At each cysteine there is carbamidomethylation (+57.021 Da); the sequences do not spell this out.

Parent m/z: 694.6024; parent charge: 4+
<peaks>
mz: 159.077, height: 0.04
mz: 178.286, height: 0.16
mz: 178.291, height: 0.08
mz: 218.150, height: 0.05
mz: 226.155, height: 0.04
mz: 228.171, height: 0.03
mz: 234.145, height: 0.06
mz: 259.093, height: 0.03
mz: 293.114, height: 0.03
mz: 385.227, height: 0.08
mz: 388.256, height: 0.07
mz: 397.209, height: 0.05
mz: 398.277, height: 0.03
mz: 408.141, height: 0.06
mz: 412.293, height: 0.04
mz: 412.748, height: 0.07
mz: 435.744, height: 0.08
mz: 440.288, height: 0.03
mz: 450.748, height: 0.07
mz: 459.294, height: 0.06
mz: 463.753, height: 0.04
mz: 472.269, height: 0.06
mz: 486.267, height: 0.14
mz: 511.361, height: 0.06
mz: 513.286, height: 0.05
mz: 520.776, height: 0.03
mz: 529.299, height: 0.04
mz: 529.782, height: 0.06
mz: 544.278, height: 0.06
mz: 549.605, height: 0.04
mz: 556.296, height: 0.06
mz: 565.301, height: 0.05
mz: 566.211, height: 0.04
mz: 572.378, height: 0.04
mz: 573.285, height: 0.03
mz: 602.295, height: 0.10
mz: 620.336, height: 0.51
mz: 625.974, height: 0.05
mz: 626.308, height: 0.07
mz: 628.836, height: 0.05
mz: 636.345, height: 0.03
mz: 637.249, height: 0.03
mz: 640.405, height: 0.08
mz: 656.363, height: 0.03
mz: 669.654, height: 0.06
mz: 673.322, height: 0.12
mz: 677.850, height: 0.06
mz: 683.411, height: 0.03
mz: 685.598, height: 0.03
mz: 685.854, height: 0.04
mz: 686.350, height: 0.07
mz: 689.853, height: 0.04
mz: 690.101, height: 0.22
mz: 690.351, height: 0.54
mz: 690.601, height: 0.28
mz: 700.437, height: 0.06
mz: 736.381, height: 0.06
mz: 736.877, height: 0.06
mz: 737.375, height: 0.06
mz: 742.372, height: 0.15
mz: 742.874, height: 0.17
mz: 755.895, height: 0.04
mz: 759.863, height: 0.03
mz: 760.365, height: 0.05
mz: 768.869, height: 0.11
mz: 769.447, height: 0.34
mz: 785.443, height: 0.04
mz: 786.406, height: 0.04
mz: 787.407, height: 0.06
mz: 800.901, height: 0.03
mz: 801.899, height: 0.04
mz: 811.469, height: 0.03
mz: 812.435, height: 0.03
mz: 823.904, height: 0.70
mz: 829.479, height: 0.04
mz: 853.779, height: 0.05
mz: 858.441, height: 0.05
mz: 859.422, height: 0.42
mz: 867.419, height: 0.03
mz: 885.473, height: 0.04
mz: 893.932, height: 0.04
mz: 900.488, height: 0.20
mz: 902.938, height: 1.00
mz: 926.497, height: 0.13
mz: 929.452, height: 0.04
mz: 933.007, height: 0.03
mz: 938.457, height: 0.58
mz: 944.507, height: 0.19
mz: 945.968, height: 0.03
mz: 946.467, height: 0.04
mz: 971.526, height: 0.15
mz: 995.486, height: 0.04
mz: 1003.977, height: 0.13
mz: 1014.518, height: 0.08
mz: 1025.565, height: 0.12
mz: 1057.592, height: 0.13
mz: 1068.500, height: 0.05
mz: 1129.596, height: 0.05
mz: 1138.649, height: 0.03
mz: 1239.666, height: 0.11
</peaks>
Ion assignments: int(AS) = 159.077 | int(PK) = 226.155 | b2 = 228.171 | y2 = 234.145 | int(EE) = 259.093 | int(YE) = 293.114 | b7++ = 385.227 | y3 = 397.209 | b4 = 398.277 | int(YED) = 408.141 | int(KGLI) = 412.293 | b8++ = 450.748 | b9++ = 486.267 | b5 = 511.361 | b10-H2O++ = 520.776 | b10++ = 529.782 | y4 = 544.278 | y13+++ = 549.605 | b11-H2O++ = 556.296 | b11++ = 565.301 | y14+++ = 573.285 | y15+++ = 602.295 | y10++ = 620.336 | y16+++ = 625.974 | y16+++ isotope = 626.308 | b6 = 640.405 | y17+++ = 669.654 | y5 = 673.322 | y11++ = 677.850 | p-H2O++++ = 690.101 | p-NH3++++ = 690.351 | p-NH3++++ isotope = 690.601 | y12++ = 742.372 | y12++ isotope = 742.874 | b14-H2O++ = 759.863 | b14-H2O++ isotope = 760.365 | b14++ = 768.869 | b7 = 769.447 | y6 = 786.406 | y13++ = 823.904 | y14++ = 859.422 | y7 = 885.473 | y15-H2O++ = 893.932 | b8 = 900.488 | y15++ = 902.938 | y16-H2O++ = 929.452 | y16++ = 938.457 | b17++ = 945.968 | b17++ isotope = 946.467 | b9 = 971.526 | y17++ = 1003.977 | y8 = 1014.518 | y18++ = 1068.500 | b11 = 1129.596 | y10 = 1239.666
Top hit: VKGLIEEMASAYEDPKEVIEFYSK
Reliability: confident, 99%
Alternatives: n/a
Elemental formula: C126H195N27O41S
Theoretical neutral mass: 2774.3724 Da
Mass error: +2.9 ppm
Cleavages seen: 19 of 23
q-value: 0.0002
Source protein: Trigger factor (tig, P0A851)

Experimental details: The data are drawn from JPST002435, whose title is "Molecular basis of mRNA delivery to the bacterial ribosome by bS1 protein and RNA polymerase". Taxonomy: Escherichia coli. Proteolysis was carried out with trypsin. Fragment spectra were generated by HCD and measured on Orbitrap Fusion Lumos.